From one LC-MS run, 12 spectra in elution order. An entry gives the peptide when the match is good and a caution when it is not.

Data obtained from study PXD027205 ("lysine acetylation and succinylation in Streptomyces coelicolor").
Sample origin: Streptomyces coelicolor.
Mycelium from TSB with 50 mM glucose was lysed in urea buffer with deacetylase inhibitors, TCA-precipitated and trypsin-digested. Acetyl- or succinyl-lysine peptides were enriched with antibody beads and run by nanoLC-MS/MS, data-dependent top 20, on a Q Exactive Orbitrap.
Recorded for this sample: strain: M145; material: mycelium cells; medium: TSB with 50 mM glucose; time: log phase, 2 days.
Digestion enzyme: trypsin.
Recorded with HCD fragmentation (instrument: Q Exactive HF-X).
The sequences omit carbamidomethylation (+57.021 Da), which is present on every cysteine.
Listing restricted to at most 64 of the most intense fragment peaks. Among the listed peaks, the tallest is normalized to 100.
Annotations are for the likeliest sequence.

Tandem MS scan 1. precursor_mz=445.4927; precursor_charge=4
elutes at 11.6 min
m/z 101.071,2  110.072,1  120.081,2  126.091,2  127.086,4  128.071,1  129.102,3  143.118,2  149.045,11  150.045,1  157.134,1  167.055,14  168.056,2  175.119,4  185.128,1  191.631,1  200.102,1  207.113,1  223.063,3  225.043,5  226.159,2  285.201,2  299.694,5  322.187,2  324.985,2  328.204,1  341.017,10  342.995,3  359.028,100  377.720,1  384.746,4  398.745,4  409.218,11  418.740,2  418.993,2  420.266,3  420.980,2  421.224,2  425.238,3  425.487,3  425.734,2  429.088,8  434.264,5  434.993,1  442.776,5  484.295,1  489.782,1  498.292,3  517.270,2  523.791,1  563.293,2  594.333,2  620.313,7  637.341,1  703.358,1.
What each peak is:
y1: 175.119
y2: 322.187
y3: 409.218
b2: 285.201
b3++: 191.631
b7++: 398.745
b8++: 434.264
b9++: 498.292
b9-NH3++: 489.782
b10-NH3++: 563.293
imm. Q: 101.071
imm. F: 120.081
imm. K(ac)-NH3: 126.091
imm. K(ac): 143.118
Possible sequences:
- RKPPFGIAQM(+15.99)GK(+42.01)SFR selected as M+1, probability 60%

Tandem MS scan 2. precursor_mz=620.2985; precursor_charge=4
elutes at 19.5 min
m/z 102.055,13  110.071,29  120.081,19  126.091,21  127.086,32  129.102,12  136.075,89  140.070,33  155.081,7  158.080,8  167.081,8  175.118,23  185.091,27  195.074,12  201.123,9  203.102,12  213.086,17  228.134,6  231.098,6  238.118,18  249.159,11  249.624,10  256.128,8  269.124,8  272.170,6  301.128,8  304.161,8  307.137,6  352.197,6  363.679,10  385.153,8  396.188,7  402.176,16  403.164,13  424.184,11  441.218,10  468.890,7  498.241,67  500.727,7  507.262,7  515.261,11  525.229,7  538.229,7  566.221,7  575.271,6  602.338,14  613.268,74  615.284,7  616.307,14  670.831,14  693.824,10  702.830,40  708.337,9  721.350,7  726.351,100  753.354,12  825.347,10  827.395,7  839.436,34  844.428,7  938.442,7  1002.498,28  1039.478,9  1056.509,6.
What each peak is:
y1: 175.118
y2: 304.161
y3: 441.218
y4: 498.241
y4++: 249.624
y5: 613.268
y5++: 307.137
y6: 726.351
y6++: 363.679
y7: 839.436
y8: 1002.498
y9++: 575.271
y12++: 702.830
y12+++: 468.890
y13++: 753.354
b2: 231.098
y6-H2O: 708.337
y12-CH4SO++: 670.831
y12-H2O++: 693.824
b2-H2O: 213.086
a1: 102.055
a2: 203.102
PG-CO internal: 127.086
PG internal: 155.081
GK(+42.01) internal: 228.134
TPG-H2O internal: 238.118
TPG internal: 256.128
YH internal: 301.128
HIT internal: 352.197
TYH internal: 402.176
PGTM(+15.99) internal: 403.164
TYHI internal: 515.261
imm. H: 110.071
imm. K(ac)-NH3: 126.091
imm. Y: 136.075
Possible sequences:
- ETGK(+42.01)TYHITPGTM(+15.99)YLLDGHER selected as M+1, probability 98%

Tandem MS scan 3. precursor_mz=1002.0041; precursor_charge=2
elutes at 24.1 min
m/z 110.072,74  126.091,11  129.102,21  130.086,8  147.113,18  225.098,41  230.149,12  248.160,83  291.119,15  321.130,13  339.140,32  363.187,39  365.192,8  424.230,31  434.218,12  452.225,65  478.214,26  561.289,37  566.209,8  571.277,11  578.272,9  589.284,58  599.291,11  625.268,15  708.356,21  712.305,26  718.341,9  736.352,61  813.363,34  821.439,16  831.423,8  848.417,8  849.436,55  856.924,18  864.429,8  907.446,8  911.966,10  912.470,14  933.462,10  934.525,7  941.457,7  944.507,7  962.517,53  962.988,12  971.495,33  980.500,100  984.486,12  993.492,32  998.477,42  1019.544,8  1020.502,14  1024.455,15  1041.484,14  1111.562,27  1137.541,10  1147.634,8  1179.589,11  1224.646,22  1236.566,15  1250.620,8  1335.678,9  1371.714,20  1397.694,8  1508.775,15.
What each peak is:
y1: 147.113
y2: 248.160
y3: 363.187
y4: 478.214
y7: 813.363
y9: 1041.484
b2: 225.098
b3: 339.140
b4: 452.225
b5: 589.284
b6: 736.352
b7: 849.436
b8: 962.517
b9: 1019.544
y1-H2O: 129.102
y1-NH3: 130.086
y2-H2O: 230.149
y9-NH3: 1024.455
y10-NH3: 1137.541
y11-NH3: 1250.620
y12-NH3: 1397.694
b3-H2O: 321.130
b4-H2O: 434.218
b5-H2O: 571.277
b6-H2O: 718.341
b7-H2O: 831.423
b8-H2O: 944.507
b13-NH3: 1508.775
a4: 424.230
a5: 561.289
a6: 708.356
a7: 821.439
a8: 934.525
prec-NH3++: 993.492
NLH internal: 365.192
imm. H: 110.072
Possible sequences:
- HSNLHFIIGK(+43.01)TSFDDTK, probability 85%

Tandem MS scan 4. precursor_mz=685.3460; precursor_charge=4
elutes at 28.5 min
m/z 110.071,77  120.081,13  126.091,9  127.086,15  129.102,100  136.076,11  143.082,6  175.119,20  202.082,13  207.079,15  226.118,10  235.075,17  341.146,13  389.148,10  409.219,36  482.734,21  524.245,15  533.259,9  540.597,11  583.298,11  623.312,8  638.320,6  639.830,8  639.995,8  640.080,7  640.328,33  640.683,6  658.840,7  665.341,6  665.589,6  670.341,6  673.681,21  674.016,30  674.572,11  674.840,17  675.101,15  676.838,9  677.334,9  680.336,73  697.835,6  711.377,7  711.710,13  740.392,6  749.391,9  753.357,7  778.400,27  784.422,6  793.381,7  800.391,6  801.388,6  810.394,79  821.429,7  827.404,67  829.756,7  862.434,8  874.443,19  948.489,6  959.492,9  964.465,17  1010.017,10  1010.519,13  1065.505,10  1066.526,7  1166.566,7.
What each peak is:
y1: 175.119
y3: 409.219
y4: 524.245
y5: 623.312
y6: 680.336
y7: 827.404
y8: 964.465
y8++: 482.734
y9: 1065.505
y9++: 533.259
y10: 1166.566
y11++: 640.328
y12++: 697.835
y14++: 810.394
y14+++: 540.597
y15++: 874.443
y15+++: 583.298
y17++: 959.492
y17+++: 639.995
y18++: 1010.017
y18+++: 673.681
y19+++: 711.377
y20+++: 749.391
y21+++: 778.400
b2: 235.075
y13-NH3++: 753.357
y14-H2O++: 801.388
a2: 207.079
SN internal: 202.082
PQ internal: 226.118
PQD internal: 341.146
imm. H: 110.071
imm. F: 120.081
imm. K(ac)-NH3: 126.091
imm. Y: 136.076
y18+++ M+1: 674.016
y19+++ M+1: 711.710
y18++ M+1: 1010.519
Possible sequences:
- M(+15.99)SK(+42.01)SNLTGIKPQDLTTHFGVDAYR selected as M+1, probability 98%

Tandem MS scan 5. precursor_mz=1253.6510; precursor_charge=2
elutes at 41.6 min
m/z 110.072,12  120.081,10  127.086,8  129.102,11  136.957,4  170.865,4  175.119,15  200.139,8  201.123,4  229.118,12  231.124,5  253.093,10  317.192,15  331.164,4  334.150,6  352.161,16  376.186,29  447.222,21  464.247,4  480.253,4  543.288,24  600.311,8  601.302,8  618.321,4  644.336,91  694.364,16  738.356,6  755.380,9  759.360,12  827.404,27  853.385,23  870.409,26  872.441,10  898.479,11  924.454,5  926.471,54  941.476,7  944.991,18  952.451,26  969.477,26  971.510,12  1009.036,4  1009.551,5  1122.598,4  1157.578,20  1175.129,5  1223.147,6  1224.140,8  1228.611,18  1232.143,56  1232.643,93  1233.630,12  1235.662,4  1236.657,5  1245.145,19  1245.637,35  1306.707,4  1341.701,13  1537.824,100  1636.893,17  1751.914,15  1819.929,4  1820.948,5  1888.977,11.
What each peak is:
y1: 175.119
y3: 317.192
y5: 543.288
y6: 644.336
y7: 759.360
y8: 872.441
y9: 971.510
y11: 1157.578
y12: 1228.611
y13: 1341.701
y15: 1537.824
y16: 1636.893
y17: 1751.914
y18: 1888.977
y18++: 944.991
b2: 229.118
b3: 376.186
b4: 447.222
b5: 618.321
b6: 755.380
b7: 870.409
b8: 969.477
b5-H2O: 600.311
b5-NH3: 601.302
b6-NH3: 738.356
b7-NH3: 853.385
b8-NH3: 952.451
a2: 201.123
a8: 941.476
prec-NH3++: 1245.145
HD internal: 253.093
HDV internal: 352.161
imm. H: 110.072
imm. F: 120.081
prec-NH3++ M+1: 1245.637
Possible sequences:
- DLFAK(+43.01)HDVPVLAGEVIDTPEAAR, probability 90%

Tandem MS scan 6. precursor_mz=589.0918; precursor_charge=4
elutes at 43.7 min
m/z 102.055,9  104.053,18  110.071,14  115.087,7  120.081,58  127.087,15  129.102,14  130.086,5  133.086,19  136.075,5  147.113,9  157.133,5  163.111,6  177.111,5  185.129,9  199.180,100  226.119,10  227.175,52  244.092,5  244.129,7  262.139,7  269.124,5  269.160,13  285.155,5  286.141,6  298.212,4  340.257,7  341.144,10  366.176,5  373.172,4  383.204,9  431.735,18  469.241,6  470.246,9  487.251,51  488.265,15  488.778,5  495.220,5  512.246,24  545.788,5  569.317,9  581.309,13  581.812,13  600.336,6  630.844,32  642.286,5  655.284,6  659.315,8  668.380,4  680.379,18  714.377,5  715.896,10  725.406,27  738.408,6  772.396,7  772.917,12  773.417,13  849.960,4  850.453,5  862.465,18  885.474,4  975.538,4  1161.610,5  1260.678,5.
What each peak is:
y4: 470.246
y5: 569.317
y6: 668.380
y7: 725.406
y8: 862.465
y8++: 431.735
y9: 975.538
y10++: 545.788
y11: 1161.610
y11++: 581.309
y12: 1260.678
y12++: 630.844
y13++: 680.379
y14++: 715.896
y15++: 772.917
b2: 227.175
b3: 340.257
a2: 199.180
LA-CO internal: 157.133
LA internal: 185.129
K(+42.01)N internal: 285.155
VAD internal: 286.141
LLA internal: 298.212
DIH internal: 366.176
imm. H: 110.071
y11++ M+1: 581.812
y15++ M+1: 773.417
Possible sequences:
- LLLAAGVK(+42.01)NAVVADIHGVVHTGR selected as M+1, probability 80%
- LLLAAGVK(+42.01)N(+0.98)AVVADIHGVVHTGR, probability 15%

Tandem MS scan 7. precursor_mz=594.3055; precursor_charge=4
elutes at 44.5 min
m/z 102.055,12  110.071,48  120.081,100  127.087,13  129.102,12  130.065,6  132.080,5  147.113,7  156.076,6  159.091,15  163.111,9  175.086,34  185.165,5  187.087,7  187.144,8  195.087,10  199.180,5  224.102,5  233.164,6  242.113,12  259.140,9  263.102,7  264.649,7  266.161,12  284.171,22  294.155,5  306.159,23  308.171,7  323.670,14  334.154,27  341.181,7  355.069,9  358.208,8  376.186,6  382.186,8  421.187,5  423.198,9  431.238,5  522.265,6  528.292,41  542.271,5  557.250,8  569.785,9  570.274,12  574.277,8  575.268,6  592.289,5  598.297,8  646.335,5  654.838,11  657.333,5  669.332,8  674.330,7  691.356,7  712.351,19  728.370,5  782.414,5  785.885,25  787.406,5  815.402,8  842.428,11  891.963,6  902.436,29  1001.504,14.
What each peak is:
y1: 147.113
y2: 284.171
y3: 431.238
y4: 528.292
y4++: 264.649
y5: 657.333
y6: 728.370
y7: 815.402
y8: 902.436
y9: 1001.504
y10++: 569.785
y11++: 598.297
y12++: 654.838
y13++: 712.351
y14++: 785.885
y15++: 842.428
y16++: 891.963
b2: 334.154
b3: 421.187
y1-H2O: 129.102
y2-H2O: 266.161
a2: 306.159
GH internal: 195.087
FD internal: 263.102
GHV internal: 294.155
LGH internal: 308.171
LFD internal: 376.186
PFH internal: 382.186
DLGH internal: 423.198
imm. E: 102.055
imm. H: 110.071
imm. F: 120.081
imm. W: 159.091
Possible sequences:
- FWSK(+42.01)VLFDLGHVSSAEPFHK selected as M+1, probability 99%

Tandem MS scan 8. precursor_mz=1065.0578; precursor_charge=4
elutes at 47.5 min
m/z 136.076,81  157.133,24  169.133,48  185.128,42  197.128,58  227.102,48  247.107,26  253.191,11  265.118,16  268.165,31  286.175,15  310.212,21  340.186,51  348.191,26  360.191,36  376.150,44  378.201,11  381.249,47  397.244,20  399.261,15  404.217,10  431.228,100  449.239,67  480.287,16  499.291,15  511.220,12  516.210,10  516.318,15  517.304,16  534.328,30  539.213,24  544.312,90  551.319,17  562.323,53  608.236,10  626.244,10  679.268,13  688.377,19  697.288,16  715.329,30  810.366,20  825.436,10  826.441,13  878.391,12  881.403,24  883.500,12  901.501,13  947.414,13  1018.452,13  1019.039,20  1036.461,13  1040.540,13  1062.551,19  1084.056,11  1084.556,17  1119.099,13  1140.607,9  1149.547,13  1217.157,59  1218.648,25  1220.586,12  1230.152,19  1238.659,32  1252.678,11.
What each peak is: none made
Possible sequences: no peptide assigned

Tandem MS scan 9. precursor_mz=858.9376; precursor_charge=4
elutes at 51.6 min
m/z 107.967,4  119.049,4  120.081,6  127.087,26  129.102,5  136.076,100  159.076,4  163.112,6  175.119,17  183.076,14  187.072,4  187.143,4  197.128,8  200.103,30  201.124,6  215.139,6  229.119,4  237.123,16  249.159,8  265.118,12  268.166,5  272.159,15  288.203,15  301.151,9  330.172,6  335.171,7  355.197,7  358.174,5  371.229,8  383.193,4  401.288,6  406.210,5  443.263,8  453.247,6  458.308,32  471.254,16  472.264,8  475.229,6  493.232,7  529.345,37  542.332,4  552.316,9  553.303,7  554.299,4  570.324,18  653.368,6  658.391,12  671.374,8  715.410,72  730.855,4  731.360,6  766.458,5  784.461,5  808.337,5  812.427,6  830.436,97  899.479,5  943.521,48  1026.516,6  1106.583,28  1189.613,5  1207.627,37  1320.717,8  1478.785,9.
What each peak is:
y1: 175.119
y2: 288.203
y3: 401.288
y4: 458.308
y5: 529.345
y6: 658.391
y7: 715.410
y8: 830.436
y9: 943.521
y9++: 472.264
y10: 1106.583
y11: 1207.627
y12: 1320.717
y14: 1478.785
b2: 200.103
b3: 301.151
b4: 358.174
b5: 471.254
b6: 570.324
b7: 671.374
b8: 784.461
b9: 899.479
y8-H2O: 812.427
y11-H2O: 1189.613
b2-NH3: 183.076
b5-H2O: 453.247
b6-H2O: 552.316
b6-NH3: 553.303
b7-H2O: 653.368
b11-NH3: 1026.516
a5: 443.263
a6: 542.332
TG internal: 159.076
GE internal: 187.072
TL-CO internal: 187.143
TL-H2O internal: 197.128
VT internal: 201.124
TL internal: 215.139
LD internal: 229.119
TY-CO internal: 237.123
TY internal: 265.118
TGL internal: 272.159
TGLV internal: 371.229
TYLD internal: 493.232
imm. Y: 136.076
Possible sequences:
- AQTGLVTLDSGYGNTAAYK(+42.01)SAITYLDGEAGILR selected as M+1, probability 70%
- AQTGLVTLDSGYGN(+0.98)TAAYK(+42.01)SAITYLDGEAGILR, probability 25%

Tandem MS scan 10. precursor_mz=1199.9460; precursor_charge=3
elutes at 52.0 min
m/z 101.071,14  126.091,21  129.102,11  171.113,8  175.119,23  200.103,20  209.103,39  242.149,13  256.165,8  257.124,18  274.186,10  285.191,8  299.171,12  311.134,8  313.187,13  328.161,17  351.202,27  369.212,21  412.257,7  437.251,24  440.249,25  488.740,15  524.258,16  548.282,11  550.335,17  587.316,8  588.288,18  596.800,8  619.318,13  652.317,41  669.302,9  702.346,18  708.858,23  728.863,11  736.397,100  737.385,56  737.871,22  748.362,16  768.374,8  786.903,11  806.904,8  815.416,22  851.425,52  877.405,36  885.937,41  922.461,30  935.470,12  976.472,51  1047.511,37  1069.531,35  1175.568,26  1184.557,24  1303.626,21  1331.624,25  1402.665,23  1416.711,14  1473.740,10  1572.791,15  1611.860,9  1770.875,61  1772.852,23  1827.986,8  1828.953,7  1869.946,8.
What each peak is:
y1: 175.119
y2: 274.186
y3: 437.251
y4: 550.335
y6: 736.397
y7: 851.425
y8: 922.461
y9: 1069.531
y10: 1184.557
y11: 1331.624
y12: 1402.665
y15: 1770.875
y15++: 885.937
y16: 1869.946
y16++: 935.470
b2: 209.103
b5: 548.282
b6: 619.318
b7: 748.362
b8: 877.405
b9: 976.472
b9++: 488.740
b10: 1047.511
b10++: 524.258
b11: 1175.568
b11++: 588.288
b12: 1303.626
b12++: 652.317
b13: 1416.711
b13++: 708.858
b14: 1473.740
b15: 1572.791
b15++: 786.903
b16++: 815.416
b14-NH3++: 728.863
b16-NH3++: 806.904
VA internal: 171.113
AQ internal: 200.103
QL internal: 242.149
VGV internal: 256.165
QQ internal: 257.124
VAQ internal: 299.171
GVGV internal: 313.187
AQQ internal: 328.161
PTK(+42.01)-H2O internal: 351.202
PTK(+42.01) internal: 369.212
PTK(+42.01)A internal: 440.249
PTK(+42.01)AF internal: 587.316
PTK(+42.01)AFD internal: 702.346
imm. Q: 101.071
imm. K(ac)-NH3: 126.091
Possible sequences:
- AHPELAEEVAQQLGVGVVPTK(+42.01)AFDFAN(+0.98)GEIYVR, probability 90%

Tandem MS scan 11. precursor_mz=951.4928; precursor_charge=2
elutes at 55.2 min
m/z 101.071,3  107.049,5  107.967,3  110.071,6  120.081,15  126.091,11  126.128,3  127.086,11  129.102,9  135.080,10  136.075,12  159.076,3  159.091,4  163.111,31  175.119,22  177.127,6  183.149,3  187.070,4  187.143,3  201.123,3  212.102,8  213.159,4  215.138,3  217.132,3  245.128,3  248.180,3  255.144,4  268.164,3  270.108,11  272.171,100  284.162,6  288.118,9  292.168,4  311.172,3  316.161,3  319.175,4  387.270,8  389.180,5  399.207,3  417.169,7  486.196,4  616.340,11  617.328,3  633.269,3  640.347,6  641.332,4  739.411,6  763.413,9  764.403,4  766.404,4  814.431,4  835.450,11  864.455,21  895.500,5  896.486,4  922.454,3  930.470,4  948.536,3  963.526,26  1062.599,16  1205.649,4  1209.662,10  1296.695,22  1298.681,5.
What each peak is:
y1: 175.119
y3: 387.270
y6: 616.340
y7: 763.413
y8: 864.455
y9: 963.526
y10: 1062.599
y11: 1209.662
y12: 1296.695
b2: 187.070
b3: 288.118
y12-NH3++: 640.347
b3-H2O: 270.108
a2: 159.076
imm. F: 120.081
imm. K(ac)-NH3: 126.091
Possible sequences:
- DATFK(+42.01)SFVVTFGGDLVR selected as M+1, probability 99%

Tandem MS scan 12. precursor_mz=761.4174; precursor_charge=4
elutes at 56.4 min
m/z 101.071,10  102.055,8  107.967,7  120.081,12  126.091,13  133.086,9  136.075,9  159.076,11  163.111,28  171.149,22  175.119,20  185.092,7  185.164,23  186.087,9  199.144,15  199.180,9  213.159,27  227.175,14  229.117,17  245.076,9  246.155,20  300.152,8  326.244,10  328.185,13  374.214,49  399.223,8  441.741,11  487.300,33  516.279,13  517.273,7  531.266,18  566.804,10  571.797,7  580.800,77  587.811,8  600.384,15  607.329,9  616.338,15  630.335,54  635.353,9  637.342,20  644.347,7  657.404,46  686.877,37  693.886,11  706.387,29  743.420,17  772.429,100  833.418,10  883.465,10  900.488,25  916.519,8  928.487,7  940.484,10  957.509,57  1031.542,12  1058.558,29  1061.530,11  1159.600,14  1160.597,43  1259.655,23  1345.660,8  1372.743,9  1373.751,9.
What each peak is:
y1: 175.119
y2: 246.155
y3: 374.214
y4: 487.300
y5: 600.384
y6: 657.404
y7: 772.429
y8: 900.488
y9: 957.509
y10: 1058.558
y11: 1159.600
y13: 1345.660
b2: 199.144
b3: 328.185
b5: 635.353
b6: 706.387
b8: 916.519
b9: 1031.542
b9++: 516.279
b10: 1160.597
b10++: 580.800
b11: 1259.655
b11++: 630.335
b12: 1372.743
b12++: 686.877
b13++: 743.420
y8-NH3: 883.465
y9-NH3: 940.484
b10-H2O++: 571.797
a2: 171.149
TG internal: 159.076
VL-CO internal: 185.164
GQ internal: 186.087
LL-CO internal: 199.180
VL internal: 213.159
LL internal: 227.175
VE internal: 229.117
DE internal: 245.076
EK(+42.01) internal: 300.152
VLL internal: 326.244
VEK(+42.01) internal: 399.223
imm. Q: 101.071
imm. E: 102.055
imm. K(ac)-NH3: 126.091
b12 M+1: 1373.751
Possible sequences:
- VVEK(+42.01)HAPLDEVLLVLDATTGQN(+0.98)GLIQAR, probability 90%